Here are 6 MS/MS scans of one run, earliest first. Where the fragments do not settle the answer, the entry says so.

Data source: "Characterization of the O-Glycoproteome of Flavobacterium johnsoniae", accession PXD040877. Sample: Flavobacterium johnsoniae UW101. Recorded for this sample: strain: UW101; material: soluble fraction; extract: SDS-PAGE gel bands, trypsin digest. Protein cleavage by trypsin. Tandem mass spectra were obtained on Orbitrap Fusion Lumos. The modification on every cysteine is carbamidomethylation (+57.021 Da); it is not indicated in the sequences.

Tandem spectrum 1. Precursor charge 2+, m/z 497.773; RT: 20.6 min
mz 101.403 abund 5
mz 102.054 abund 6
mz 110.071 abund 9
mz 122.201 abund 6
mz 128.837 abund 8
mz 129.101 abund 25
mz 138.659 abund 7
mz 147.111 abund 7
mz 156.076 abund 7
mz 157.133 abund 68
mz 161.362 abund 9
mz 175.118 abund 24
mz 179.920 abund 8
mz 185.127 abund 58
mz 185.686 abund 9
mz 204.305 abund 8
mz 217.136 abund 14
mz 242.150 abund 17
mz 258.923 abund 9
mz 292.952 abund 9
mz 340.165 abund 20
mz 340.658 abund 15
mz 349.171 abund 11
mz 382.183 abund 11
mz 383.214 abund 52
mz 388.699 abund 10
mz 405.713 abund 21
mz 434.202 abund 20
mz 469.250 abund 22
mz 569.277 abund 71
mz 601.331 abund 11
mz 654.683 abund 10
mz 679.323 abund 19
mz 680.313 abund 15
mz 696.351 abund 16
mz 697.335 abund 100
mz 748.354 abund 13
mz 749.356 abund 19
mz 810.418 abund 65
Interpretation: ALIQAN[+0.9840]HAR - high
Modified residues: deamidation on N6; Bond coverage: 5 of 8; Measured neutral mass: 993.531 Da
Fragment ions:
* 110.071 = Imm-H
* 157.133 = a2
* 175.118 = y1
* 185.127 = b2
* 242.150 = internal IQ
* 340.658 = y6-NH3^2+
* 349.171 = y6^2+
* 383.214 = y3
* 405.713 = y7^2+
* 569.277 = y5
* 680.313 = y6-NH3
* 697.335 = y6
* 810.418 = y7

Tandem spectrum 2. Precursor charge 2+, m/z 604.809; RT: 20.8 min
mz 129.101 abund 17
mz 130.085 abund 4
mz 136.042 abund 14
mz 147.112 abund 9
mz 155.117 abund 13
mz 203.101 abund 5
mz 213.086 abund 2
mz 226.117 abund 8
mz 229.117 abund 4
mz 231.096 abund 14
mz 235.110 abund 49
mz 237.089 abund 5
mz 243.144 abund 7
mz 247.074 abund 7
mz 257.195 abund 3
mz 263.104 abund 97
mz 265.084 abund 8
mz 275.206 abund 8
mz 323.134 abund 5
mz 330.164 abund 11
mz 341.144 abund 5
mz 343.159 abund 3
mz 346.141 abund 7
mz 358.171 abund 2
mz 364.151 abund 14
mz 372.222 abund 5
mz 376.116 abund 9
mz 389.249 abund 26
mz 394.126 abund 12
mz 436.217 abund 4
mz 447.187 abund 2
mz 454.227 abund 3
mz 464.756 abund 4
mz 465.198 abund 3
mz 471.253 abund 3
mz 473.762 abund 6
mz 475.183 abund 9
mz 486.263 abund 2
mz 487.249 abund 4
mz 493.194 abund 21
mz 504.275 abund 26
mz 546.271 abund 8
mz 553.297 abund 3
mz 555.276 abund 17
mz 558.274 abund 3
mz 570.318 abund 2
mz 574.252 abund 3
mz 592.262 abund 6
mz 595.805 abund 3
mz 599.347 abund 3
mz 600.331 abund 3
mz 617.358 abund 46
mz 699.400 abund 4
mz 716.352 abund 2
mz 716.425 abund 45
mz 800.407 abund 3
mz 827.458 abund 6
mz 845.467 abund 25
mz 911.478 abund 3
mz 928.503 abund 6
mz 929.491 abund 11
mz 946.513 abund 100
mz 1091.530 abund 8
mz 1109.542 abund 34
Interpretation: VM[+31.9898]TEVLDNKK - fairly high
Modified residues: dioxidation on M2; Bond coverage: 9 of 9; Measured neutral mass: 1207.603 Da
Fragment ions:
* 129.101 = y1-H2O
* 130.085 = y1-NH3
* 147.112 = y1
* 203.101 = internal TE-CO
* 213.086 = internal TE-H2O
* 229.117 = internal EV
* 231.096 = internal TE
* 235.110 = a2
* 237.089 = internal M[+31.9898]T-CO
* 243.144 = internal NK
* 247.074 = internal M[+31.9898]T-H2O
* 257.195 = y2-H2O
* 263.104 = b2
* 265.084 = internal M[+31.9898]T
* 275.206 = y2
* 330.164 = internal TEV
* 343.159 = internal LDN
* 346.141 = b3-H2O
* 358.171 = internal DNK
* 364.151 = b3
* 372.222 = y3-NH3
* 376.116 = internal M[+31.9898]TE-H2O
* 389.249 = y3
* 394.126 = internal M[+31.9898]TE
* 464.756 = y8-H2O^2+
* 465.198 = a4
* 471.253 = internal LDNK
* 473.762 = y8^2+
* 475.183 = b4-H2O
* 486.263 = y4-H2O
* 487.249 = y4-NH3
* 493.194 = b4
* 504.275 = y4
* 546.271 = y9-H2O^2+
* 555.276 = y9^2+
* 574.252 = b5-H2O
* 592.262 = b5
* 595.805 = prec-H2O^2+
* 599.347 = y5-H2O
* 600.331 = y5-NH3
* 617.358 = y5
* 699.400 = y6-NH3
* 716.425 = y6
* 827.458 = y7-H2O
* 845.467 = y7
* 928.503 = y8-H2O
* 929.491 = y8-NH3
* 946.513 = y8
* 1091.530 = y9-H2O
* 1109.542 = y9

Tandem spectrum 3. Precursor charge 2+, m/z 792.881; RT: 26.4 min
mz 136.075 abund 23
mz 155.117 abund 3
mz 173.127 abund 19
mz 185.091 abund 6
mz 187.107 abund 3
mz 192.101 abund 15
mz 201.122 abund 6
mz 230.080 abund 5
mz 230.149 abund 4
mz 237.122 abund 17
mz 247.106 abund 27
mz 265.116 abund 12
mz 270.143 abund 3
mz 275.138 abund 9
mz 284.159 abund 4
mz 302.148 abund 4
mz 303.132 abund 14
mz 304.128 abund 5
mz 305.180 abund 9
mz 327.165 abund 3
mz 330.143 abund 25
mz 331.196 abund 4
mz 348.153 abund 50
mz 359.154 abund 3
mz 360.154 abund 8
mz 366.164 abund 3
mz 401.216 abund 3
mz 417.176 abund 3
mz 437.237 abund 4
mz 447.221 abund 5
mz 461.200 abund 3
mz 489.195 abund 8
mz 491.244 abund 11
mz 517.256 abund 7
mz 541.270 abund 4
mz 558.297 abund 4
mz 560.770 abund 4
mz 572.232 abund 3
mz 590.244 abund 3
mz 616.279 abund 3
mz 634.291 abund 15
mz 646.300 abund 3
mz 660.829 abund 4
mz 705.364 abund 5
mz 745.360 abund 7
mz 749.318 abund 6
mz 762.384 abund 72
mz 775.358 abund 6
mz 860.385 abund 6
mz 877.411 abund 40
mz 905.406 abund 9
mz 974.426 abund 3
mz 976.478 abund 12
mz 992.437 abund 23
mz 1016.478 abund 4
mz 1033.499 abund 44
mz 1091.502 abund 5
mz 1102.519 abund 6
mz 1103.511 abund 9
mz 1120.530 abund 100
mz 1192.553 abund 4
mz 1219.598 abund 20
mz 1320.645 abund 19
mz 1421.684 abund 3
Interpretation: YTTVSGVDGFD[-18.0106]GTRK - low; YTTVSGVDGFDGT[-18.0106]RK - very low
Measured neutral mass: 1583.747 Da
Fragment ions, assuming the first:
* 136.075 = Imm-Y
* 173.127 = internal TV-CO
* 187.107 = internal VS
* 201.122 = internal TV
* 237.122 = a2
* 247.106 = b2-H2O
* 265.116 = b2
* 348.153 = b3-H2O
* 359.154 = internal SGVD
* 366.164 = b3
* 447.221 = b4-H2O
* 517.256 = y10^2+
* 541.270 = y5-NH3
* 558.297 = y5
* 560.770 = y11^2+
* 660.829 = y13^2+
* 705.364 = y6
* 745.360 = y7-NH3
* 762.384 = y7
* 860.385 = y8-NH3
* 877.411 = y8
* 976.478 = y9
* 1016.478 = y10-NH3
* 1033.499 = y10
* 1102.519 = y11-H2O
* 1103.511 = y11-NH3
* 1120.530 = y11
* 1219.598 = y12
* 1320.645 = y13
* 1421.684 = y14

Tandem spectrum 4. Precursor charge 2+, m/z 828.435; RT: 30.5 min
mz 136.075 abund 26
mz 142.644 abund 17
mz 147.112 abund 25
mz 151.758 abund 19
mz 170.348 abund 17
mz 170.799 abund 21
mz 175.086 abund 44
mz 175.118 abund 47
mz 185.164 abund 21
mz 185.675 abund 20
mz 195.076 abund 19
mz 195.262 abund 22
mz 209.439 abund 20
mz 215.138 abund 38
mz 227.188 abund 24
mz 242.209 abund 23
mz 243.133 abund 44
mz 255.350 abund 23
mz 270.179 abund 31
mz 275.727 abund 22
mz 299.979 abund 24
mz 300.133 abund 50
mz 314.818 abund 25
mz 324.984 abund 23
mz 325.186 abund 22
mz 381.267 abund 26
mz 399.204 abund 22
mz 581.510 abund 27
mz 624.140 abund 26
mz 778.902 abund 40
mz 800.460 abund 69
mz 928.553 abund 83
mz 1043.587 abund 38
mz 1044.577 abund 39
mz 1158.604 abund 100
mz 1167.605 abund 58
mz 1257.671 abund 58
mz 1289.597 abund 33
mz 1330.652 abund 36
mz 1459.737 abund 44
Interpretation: VPW[+15.9949]VDDKGEIIVNR - medium
Measured neutral mass: 1654.855 Da
Fragment ions:
* 175.118 = y1
* 399.204 = b3
* 778.902 = y13^2+
* 800.460 = y7
* 928.553 = y8
* 1043.587 = y9
* 1158.604 = y10
* 1257.671 = y11
* 1459.737 = y12

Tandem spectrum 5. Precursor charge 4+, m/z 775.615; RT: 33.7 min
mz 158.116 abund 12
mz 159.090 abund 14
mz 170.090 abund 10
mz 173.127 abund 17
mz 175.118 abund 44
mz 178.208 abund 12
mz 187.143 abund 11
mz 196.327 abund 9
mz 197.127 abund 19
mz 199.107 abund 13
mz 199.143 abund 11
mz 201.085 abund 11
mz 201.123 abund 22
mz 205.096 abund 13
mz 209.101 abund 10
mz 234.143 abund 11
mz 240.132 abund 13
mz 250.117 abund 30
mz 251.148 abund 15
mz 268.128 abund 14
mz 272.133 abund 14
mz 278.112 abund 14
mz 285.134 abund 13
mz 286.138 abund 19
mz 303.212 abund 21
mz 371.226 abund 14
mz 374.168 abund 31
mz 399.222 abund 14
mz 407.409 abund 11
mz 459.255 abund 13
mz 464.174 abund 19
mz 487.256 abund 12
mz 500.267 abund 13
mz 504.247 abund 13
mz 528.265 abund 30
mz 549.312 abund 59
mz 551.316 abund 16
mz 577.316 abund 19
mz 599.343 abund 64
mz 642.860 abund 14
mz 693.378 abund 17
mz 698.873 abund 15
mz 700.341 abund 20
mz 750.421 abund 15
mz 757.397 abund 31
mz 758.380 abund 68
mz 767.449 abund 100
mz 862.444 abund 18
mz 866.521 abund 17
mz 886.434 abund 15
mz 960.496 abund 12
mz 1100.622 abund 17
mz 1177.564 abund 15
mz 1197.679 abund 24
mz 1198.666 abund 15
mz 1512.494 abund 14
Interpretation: NYADIMTEGEM[+15.9949]EAELTSPPHVPKPVGNR at M+1 - low; NYADIM[+15.9949]TEGEMEAELTSPPHVPKPVGNR at M+1 - low
Measured neutral mass: 3098.431 Da (M+1 peak)
Fragment ions, assuming the first:
* 175.118 = y1
* 250.117 = a2
* 268.128 = internal TSP-H2O
* 272.133 = y2-NH3
* 278.112 = b2
* 286.138 = internal TSP
* 399.222 = internal LTSP
* 464.174 = b4
* 599.343 = y11^2+
* 642.860 = y12^2+
* 693.378 = y13^2+
* 750.421 = y7-NH3
* 767.449 = y7
* 866.521 = y8
* 1100.622 = y10
* 1197.679 = y11

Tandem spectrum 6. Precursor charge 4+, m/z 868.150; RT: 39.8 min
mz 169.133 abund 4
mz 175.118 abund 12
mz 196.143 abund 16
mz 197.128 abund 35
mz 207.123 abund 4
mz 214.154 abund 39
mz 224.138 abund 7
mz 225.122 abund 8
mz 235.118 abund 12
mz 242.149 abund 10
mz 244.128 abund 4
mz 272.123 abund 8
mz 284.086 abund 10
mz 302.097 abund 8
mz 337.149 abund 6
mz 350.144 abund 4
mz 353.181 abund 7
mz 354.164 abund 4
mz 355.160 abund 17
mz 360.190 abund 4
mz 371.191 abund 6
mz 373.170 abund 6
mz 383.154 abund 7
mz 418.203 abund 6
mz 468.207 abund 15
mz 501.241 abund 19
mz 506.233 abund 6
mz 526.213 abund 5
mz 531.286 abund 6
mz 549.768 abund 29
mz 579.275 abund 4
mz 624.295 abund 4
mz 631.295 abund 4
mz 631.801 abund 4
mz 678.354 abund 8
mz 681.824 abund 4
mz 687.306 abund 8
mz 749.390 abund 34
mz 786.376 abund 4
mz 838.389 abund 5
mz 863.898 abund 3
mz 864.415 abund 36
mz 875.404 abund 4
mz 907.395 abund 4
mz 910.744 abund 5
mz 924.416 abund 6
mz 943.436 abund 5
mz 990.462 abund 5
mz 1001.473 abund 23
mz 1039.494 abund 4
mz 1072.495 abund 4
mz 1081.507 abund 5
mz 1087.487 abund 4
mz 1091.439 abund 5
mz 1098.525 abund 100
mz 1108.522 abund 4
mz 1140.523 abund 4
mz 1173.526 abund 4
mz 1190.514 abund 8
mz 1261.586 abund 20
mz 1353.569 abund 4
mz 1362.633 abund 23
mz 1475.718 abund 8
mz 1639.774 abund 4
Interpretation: QIEN[+0.9840]GVVDAYTHVM[+15.9949]EQYLTYPHDAFLQDR - fairly high
Modified residues: deamidation on N4 and oxidation on M14; Bond coverage: 14 of 28; Measured neutral mass: 3468.571 Da
Fragment ions:
* 175.118 = y1
* 207.123 = internal PH-CO
* 214.154 = a2
* 224.138 = b2-H2O
* 225.122 = b2-NH3
* 235.118 = internal PH
* 242.149 = b2
* 272.123 = internal N[+0.9840]GV
* 284.086 = internal EN[+0.9840]G-H2O
* 302.097 = internal EN[+0.9840]G
* 350.144 = internal PHD
* 353.181 = b3-H2O
* 354.164 = b3-NH3
* 371.191 = b3
* 418.203 = y3
* 468.207 = b4-H2O
* 501.241 = y8^2+
* 526.213 = b5-NH3
* 531.286 = y4
* 549.768 = y9^2+
* 624.295 = b6-H2O
* 631.295 = y10^2+
* 631.801 = y10^2+ 13C
* 678.354 = y5
* 681.824 = y11^2+
* 749.390 = y6
* 838.389 = b8-H2O
* 863.898 = prec-NH3^4+
* 864.415 = y7
* 875.404 = y14-NH3^2+
* 907.395 = b16-H2O^2+
* 943.436 = y23^3+
* 1001.473 = y8
* 1072.495 = b10-H2O
* 1081.507 = y9-NH3
* 1098.525 = y9
* 1173.526 = b11-H2O
* 1261.586 = y10
* 1362.633 = y11
* 1475.718 = y12